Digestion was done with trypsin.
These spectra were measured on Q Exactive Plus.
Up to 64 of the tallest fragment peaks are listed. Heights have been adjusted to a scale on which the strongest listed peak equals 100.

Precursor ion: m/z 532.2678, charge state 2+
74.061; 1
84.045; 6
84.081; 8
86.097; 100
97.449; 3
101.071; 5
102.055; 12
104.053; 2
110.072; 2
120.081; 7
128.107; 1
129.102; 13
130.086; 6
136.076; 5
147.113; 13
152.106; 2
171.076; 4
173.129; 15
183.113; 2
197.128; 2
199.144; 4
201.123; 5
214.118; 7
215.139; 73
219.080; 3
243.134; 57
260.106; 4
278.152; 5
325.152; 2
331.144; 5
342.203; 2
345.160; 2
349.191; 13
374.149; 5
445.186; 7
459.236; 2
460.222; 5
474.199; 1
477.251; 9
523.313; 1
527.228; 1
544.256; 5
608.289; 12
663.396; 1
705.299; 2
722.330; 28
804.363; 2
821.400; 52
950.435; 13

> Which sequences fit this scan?
LEVNMQAMK [99%]

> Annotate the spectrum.
86.097 is immonium L/I, 215.139 is a2, 243.134 is b2, 821.400 is y7, 722.330 is y6, 147.113 is y1, 349.191 is y3, 950.435 is y8, 129.102 is y1-18, 102.055 is immonium E, 608.289 is y5, 477.251 is y4, 84.081 is immonium K-17, 445.186 is internal NMQA, 214.118 is internal VN, 130.086 is y1-17, 84.045 is immonium E-18, 101.071 is immonium Q, 278.152 is y2, 374.149 is internal NMQ, 331.144 is internal MQA, 460.222 is y4-17, 260.106 is internal MQ, 705.299 is y6-17, 104.053 is immonium M, 459.236 is y4-18, 345.160 is internal VNM, 342.203 is b3, 474.199 is internal EVNM

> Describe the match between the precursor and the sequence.
The expected m/z is 532.2674, making the error +0.8 ppm.